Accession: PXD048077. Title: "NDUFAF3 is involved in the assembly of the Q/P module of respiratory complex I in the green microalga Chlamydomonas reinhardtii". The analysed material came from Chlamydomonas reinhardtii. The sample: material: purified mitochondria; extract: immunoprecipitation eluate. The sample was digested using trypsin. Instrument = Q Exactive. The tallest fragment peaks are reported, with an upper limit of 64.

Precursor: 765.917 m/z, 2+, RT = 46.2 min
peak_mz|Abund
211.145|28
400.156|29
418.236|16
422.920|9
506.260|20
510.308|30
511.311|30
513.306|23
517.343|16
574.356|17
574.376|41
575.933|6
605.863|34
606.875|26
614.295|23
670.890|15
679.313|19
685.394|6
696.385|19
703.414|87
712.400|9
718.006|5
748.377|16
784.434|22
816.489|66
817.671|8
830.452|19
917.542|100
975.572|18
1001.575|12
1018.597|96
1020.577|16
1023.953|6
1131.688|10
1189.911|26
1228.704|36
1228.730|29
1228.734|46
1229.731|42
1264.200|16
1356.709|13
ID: (ac)-MEPLTTLEGLKTR
Reliability: 99%
Chemical formula: C66H115N17O22S
Theoretical neutral mass: 1529.8123 Da
Matched intensity: 58%
Bonds covered: 9 of 12
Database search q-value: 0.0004
Species: Chlamydomonas reinhardtii
Residues the ladder does not order: M1-E2, L10-T12
Peak labels:
- internal PL, 211.145
- b3, 400.156
- y4, 517.343
- y5, 574.376
- y11-H2O++, 605.863
- b5, 614.295
- y12-NH3++, 670.890
- y6-H2O, 685.394
- y6, 703.414
- y7, 816.489
- y8, 917.542
- y9-NH3, 1001.575
- y9, 1018.597
- y10, 1131.688
- y11, 1228.730
- y11 isotope, 1229.731
- b12, 1356.709